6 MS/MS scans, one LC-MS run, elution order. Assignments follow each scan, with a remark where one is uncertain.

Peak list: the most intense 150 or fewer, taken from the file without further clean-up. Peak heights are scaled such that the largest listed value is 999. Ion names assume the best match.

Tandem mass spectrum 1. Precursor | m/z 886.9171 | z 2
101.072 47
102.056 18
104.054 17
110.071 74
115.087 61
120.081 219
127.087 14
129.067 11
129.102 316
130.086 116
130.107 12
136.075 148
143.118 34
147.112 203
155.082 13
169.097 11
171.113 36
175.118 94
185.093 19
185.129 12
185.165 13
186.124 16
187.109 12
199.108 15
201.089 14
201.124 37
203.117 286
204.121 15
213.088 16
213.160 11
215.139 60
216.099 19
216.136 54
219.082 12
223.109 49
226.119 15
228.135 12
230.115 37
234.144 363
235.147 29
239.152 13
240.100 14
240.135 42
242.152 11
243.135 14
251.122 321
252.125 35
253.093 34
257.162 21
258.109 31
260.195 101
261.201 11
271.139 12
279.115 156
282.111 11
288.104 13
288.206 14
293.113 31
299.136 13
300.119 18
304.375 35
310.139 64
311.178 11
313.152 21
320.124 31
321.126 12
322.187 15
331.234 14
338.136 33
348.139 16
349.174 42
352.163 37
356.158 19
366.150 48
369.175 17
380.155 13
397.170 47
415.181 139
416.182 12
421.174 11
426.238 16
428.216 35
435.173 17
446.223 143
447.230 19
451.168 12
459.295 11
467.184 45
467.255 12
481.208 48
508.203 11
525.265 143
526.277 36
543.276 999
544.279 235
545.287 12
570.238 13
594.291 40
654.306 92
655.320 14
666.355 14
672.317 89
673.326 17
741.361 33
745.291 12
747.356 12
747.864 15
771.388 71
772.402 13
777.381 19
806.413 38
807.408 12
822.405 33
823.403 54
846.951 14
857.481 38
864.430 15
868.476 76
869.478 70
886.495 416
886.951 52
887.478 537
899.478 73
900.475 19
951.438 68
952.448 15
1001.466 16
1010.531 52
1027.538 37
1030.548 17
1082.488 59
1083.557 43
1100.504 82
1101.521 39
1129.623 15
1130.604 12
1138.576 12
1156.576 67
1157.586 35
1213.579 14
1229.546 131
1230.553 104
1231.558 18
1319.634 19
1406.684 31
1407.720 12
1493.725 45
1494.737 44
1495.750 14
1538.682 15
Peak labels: imm. Q = 101.07, imm. E = 102.06, imm. M = 104.05, imm. F = 120.08, y1-H2O = 129.10, y1-NH3 = 130.09, y1-H2O 13C = 130.11, imm. Y = 136.08, y1 = 147.11, int(PD-CO) = 185.09, int(PD) = 213.09, y2-H2O = 216.14, int(EQ-CO) = 230.12, y2 = 234.14, y2 13C = 235.15, a2 = 251.12, a2 13C = 252.13, int(QK) = 257.16, int(EQ) = 258.11, b2 = 279.12, int(YE) = 293.11, int(PDS) = 300.12, int(PPD) = 310.14, int(SSY-H2O) = 320.12, int(SSY-H2O) 13C = 321.13, int(SSY) = 338.14, b3-H2O = 348.14, y3 = 349.17, b3 = 366.15, int(PPDS) = 397.17, y4-H2O = 428.22, b4-H2O = 435.17, y4 = 446.22, y4 13C = 447.23, int(SYEQ) = 508.20, y5-H2O = 525.27, y5 = 543.28, y5 13C = 544.28, y5 13C2 = 545.29, y6-H2O = 654.31, y6 = 672.32, y6 13C = 673.33, b6 = 745.29, y13(2+) = 747.36, y13(2+) 13C = 747.86, y7 = 771.39, y8 = 899.48, y8 13C = 900.48, y9 = 1027.54, b9-H2O = 1082.49, b9 = 1100.50, y10-H2O = 1138.58, y10 = 1156.58, y10 13C = 1157.59, b10 = 1229.55, b10 13C = 1230.55, b10 13C2 = 1231.56, y11 = 1319.63, y12 = 1406.68, y13 = 1493.73, y13 13C = 1494.74, y13 13C2 = 1495.75, b13 = 1538.68
Best candidate: FMSSYEQKVEPPDSK at M+1
How sure: almost certain, 99%
Intensity explained: 59% | Residues whose order the peaks leave open: F1-M2

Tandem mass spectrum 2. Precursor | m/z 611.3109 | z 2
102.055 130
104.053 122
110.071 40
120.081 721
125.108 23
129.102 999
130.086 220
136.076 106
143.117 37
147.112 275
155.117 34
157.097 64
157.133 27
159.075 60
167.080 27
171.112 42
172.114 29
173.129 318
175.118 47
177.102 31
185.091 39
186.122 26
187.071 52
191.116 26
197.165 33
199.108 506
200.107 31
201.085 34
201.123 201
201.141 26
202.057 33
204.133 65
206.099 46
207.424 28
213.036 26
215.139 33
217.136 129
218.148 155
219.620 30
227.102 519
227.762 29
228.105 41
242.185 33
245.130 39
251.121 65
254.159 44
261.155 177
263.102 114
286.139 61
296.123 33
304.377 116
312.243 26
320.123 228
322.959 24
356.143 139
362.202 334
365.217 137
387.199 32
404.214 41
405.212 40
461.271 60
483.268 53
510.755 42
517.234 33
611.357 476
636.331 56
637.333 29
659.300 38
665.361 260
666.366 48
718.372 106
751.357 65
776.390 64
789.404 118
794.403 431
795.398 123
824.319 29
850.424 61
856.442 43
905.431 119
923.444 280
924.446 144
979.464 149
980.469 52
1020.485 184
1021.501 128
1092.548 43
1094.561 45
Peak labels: imm. E = 102.06, imm. F = 120.08, y1-H2O = 129.10, y1-NH3 = 130.09, y1 = 147.11, a2 = 173.13, y2-H2O = 186.12, b2 = 201.12, y2 = 204.13, y3 = 261.16, int(PEE) = 356.14, y4 = 362.20, int(GFVT) = 405.21, y5 = 461.27, y10(2+) = 510.76, int(PEEGFV) = 659.30, y7 = 665.36, y7 13C = 666.37, y8-H2O = 776.39, y8 = 794.40, y9-H2O = 905.43, y9 = 923.44, y9 13C = 924.45
Best candidate: LSPEEGFVTGGK at M+1
How sure: almost certain, 99%
Intensity explained: 49% | Residues whose order the peaks leave open: L1-S2, G6-F7

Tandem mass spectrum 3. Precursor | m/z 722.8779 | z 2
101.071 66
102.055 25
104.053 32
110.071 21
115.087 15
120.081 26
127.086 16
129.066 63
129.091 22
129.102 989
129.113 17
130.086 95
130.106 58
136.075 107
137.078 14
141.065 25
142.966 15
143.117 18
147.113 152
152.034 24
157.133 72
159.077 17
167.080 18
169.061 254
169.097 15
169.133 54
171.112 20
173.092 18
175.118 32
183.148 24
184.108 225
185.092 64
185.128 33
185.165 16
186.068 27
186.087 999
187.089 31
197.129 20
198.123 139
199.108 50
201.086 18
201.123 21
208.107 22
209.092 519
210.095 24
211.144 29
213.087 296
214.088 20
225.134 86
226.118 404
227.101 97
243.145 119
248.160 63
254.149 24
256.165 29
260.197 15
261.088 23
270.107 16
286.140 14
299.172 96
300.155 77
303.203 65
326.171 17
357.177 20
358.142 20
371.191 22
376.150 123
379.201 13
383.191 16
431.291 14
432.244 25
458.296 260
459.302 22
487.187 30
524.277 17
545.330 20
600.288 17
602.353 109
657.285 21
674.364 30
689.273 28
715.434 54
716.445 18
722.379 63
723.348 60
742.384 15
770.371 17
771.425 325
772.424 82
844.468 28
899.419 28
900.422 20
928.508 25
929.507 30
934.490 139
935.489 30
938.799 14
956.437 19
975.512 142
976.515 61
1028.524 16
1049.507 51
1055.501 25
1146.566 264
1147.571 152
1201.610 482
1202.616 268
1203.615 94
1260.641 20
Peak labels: imm. E = 102.06, imm. M = 104.05, y1-H2O = 129.10, y1-NH3 = 130.09, y1-H2O 13C = 130.11, y1 = 147.11, b2-H2O = 225.13, b2-NH3 = 226.12, b2 = 243.15, int(EGV) = 286.14, int(EIG) = 300.16, y3 = 303.20, int(GLEG) = 357.18, int(PEM) = 358.14, y4 = 432.24, int(PEME) = 487.19, y5 = 545.33, b5 = 600.29, y6 = 602.35, y7 = 715.43, parent(2+) = 722.38, y8 = 844.47, b8 = 899.42, b8 13C = 900.42, y9 = 975.51, y9 13C = 976.52, y11 = 1201.61, y11 13C = 1202.62, y11 13C2 = 1203.62
Best candidate: NKPEMEIGLEGVK at M+1
How sure: almost certain, 99%
Intensity explained: 38% | Residues whose order the peaks leave open: N1-K2, P3-E4, G11-V12

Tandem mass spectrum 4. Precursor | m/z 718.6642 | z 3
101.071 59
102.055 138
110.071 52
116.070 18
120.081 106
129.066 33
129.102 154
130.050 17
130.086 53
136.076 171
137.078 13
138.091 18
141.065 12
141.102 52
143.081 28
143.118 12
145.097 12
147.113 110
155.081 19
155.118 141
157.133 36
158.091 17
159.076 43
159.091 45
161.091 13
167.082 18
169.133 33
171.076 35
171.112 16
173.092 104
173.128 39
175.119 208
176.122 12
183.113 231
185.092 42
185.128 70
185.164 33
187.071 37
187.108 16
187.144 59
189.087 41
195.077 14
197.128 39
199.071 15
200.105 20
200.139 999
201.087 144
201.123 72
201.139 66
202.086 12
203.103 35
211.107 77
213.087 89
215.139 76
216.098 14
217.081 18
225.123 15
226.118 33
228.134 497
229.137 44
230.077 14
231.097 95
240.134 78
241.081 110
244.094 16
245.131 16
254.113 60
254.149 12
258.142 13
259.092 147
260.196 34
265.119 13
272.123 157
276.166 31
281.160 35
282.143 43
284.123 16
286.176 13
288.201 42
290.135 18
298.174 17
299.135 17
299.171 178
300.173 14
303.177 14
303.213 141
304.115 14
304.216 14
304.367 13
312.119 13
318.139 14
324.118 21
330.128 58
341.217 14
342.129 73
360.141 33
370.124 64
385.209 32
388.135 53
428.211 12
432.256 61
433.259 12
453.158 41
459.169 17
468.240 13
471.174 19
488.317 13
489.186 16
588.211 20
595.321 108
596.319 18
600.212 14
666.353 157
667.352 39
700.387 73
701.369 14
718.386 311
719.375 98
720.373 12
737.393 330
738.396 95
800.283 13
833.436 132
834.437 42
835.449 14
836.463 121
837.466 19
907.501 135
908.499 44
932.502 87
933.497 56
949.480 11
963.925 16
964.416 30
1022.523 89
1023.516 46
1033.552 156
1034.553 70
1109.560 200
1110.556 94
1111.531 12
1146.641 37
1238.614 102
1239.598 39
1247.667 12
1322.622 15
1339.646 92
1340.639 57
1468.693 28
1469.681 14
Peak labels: none
Best candidate: none found

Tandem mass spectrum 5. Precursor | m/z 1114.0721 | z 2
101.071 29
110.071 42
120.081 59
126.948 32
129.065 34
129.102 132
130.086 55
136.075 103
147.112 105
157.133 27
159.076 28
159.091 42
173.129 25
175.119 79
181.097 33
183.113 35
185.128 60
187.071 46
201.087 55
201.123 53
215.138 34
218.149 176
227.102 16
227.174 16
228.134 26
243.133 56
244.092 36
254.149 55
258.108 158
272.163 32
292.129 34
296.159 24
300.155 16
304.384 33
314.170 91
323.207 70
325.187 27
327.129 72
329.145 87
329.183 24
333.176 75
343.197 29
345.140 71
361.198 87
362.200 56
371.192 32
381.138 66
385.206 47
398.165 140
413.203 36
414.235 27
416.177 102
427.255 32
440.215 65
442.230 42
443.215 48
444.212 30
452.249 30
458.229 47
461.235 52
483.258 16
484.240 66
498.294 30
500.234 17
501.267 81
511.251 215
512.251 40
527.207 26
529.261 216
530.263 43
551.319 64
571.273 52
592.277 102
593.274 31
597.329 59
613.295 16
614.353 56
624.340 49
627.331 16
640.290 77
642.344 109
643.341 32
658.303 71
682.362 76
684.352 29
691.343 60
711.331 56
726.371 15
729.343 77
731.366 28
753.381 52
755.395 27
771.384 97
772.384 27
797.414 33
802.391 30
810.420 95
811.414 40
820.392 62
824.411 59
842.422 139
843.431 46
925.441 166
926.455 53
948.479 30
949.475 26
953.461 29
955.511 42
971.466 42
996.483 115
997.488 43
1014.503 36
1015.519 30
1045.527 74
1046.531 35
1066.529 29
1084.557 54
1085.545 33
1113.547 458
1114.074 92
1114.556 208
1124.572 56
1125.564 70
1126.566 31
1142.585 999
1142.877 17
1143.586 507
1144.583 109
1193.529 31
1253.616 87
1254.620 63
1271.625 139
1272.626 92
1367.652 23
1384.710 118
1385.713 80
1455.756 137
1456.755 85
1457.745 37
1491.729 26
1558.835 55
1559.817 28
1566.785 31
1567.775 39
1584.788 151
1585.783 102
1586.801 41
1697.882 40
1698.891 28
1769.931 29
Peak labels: imm. Q = 101.07, int(AG) = 129.07, y1-H2O = 129.10, y1-NH3 = 130.09, y1 = 147.11, int(AI-CO) = 157.13, int(SA) = 159.08, a2 = 173.13, b2-H2O = 183.11, int(AI) = 185.13, int(GE) = 187.07, int(EA) = 201.09, b2 = 201.12, int(IE-CO) = 215.14, y2 = 218.15, int(EP) = 227.10, int(IE) = 243.13, int(QD) = 244.09, b3-H2O = 254.15, int(AGE) = 258.11, b3 = 272.16, int(EAI-H2O) = 296.16, int(EAI) = 314.17, int(PPK) = 323.21, int(AGEA) = 329.15, b4 = 329.18, y3 = 333.18, int(SAGE) = 345.14, int(GEAI) = 371.19, int(AIEA) = 385.21, int(IEAL) = 427.26, b5-H2O = 440.22, int(EAIE) = 443.22, y4-NH3 = 444.21, int(EPPK) = 452.25, b5 = 458.23, y4 = 461.24, a6 = 501.27, b6-H2O = 511.25, b6-H2O 13C = 512.25, b6 = 529.26, b6 13C = 530.26, int(PPKEV) = 551.32, y5 = 592.28, a7 = 614.35, b7-H2O = 624.34, b7 = 642.34, b7 13C = 643.34, int(PPKEVM) = 682.36, y12-NH3(2+) = 684.35, y6 = 691.34, b8-H2O = 753.38, b8 = 771.38, b8 13C = 772.38, y7 = 820.39, b9-H2O = 824.41, b9 = 842.42, b9 13C = 843.43, y8 = 948.48, y8 13C = 949.48, b10 = 955.51, b19-NH3(2+) = 996.48, y9 = 1045.53, y9 13C = 1046.53, b11-H2O = 1066.53, b11 = 1084.56, y10-H2O = 1124.57, y10-NH3 = 1125.56, y10-NH3 13C = 1126.57, y10 = 1142.59, y10 13C = 1143.59, y10 13C2 = 1144.58, y11-H2O = 1253.62, y11-H2O 13C = 1254.62, y11 = 1271.63, y11 13C = 1272.63, y12 = 1384.71, y12 13C = 1385.71, y13 = 1455.76, y13 13C = 1456.76, y14-H2O = 1566.79, y14-NH3 = 1567.78, y14 = 1584.79, y14 13C = 1585.78, y15 = 1697.88, y15 13C = 1698.89
Best candidate: LSAGEAIEALEPPKEVMQDAK at M+1
How sure: almost certain, 99%
Intensity explained: 67% | Residues whose order the peaks leave open: L1-S2

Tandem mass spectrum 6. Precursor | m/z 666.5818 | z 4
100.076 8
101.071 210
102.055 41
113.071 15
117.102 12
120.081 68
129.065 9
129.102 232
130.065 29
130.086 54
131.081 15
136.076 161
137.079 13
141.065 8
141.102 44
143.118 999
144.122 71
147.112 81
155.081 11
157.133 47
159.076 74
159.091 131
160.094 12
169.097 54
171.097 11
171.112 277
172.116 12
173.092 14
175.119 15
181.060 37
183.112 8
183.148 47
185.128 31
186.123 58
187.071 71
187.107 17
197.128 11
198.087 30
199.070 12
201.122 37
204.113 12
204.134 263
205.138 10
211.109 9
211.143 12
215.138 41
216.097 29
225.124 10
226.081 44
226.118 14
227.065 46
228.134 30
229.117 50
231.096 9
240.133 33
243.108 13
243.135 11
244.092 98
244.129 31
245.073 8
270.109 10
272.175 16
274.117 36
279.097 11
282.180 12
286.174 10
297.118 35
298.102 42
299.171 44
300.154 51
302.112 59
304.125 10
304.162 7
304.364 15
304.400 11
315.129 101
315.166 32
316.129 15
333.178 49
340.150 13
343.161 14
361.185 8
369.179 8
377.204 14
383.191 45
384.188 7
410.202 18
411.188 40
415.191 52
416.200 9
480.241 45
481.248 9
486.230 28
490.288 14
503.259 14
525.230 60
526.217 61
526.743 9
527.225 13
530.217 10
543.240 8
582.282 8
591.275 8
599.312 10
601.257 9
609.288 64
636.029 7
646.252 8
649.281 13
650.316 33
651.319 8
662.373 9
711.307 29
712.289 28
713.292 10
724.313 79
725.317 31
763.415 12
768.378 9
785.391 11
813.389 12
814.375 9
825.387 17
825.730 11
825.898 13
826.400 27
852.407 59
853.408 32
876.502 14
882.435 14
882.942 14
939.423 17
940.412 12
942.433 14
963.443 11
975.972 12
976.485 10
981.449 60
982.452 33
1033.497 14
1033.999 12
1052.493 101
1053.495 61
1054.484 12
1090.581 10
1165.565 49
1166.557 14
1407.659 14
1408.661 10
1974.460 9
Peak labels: imm. Q = 101.07, imm. E = 102.06, imm. F = 120.08, y1-H2O = 129.10, y1-NH3 = 130.09, a2 = 143.12, a2 13C = 144.12, y1 = 147.11, int(AL-CO) = 157.13, int(DA-CO) = 159.08, imm. W = 159.09, imm. W 13C = 160.09, b2 = 171.11, b2 13C = 172.12, int(AL) = 185.13, y2-H2O = 186.12, int(DA) = 187.07, y2-NH3 = 187.11, int(LD-CO) = 201.12, y2 = 204.13, y2 13C = 205.14, int(QD-CO) = 216.10, int(VQ) = 228.13, int(LD) = 229.12, int(NQ) = 243.11, int(QD) = 244.09, int(DK) = 244.13, int(DW-CO) = 274.12, b3 = 299.17, int(DAL) = 300.15, int(DW) = 302.11, int(QDA) = 315.13, y3-H2O = 315.17, int(QDA) 13C = 316.13, y3 = 333.18, int(VQD) = 343.16, y4 = 480.24, y4 13C = 481.25, int(ALDW) = 486.23, y9(2+) = 526.74, y5-H2O = 591.28, y5 = 609.29, y6 = 724.31, y6 13C = 725.32, y13(2+) = 768.38, y7 = 852.41, y7 13C = 853.41, y15(2+) = 882.44, y15(2+) 13C = 882.94, y8-H2O = 963.44, y8 = 981.45, y8 13C = 982.45, y9 = 1052.49, y9 13C = 1053.50, y10 = 1165.57, y12 = 1407.66, y12 13C = 1408.66
Best candidate: AVQDALDWLDKNQLAEKDEFEGK at M+1
How sure: highly likely, 90%
Next best: AVQDALDWLDKN(deam)QLAEKDEFEGK (less likely, 5%)
Deamidation and a 13C precursor both add about 1 Da.
Intensity explained: 70% | Residues whose order the peaks leave open: A1-V2, D4-W8, L9-D10, N12-Q13

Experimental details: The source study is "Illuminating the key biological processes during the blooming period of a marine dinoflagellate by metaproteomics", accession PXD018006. Sample origin: Prorocentrum donghaiense. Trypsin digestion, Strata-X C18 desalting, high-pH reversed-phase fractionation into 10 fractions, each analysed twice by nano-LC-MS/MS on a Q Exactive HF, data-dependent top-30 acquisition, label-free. Experimental condition: material: cells (field phytoplankton); setting: coastal sea, dinoflagellate bloom area; extract: tryptic peptides, high-pH reversed-phase fraction. The proteins had been digested by trypsin. Peptides were fragmented with HCD and the spectra were recorded on Q Exactive HF.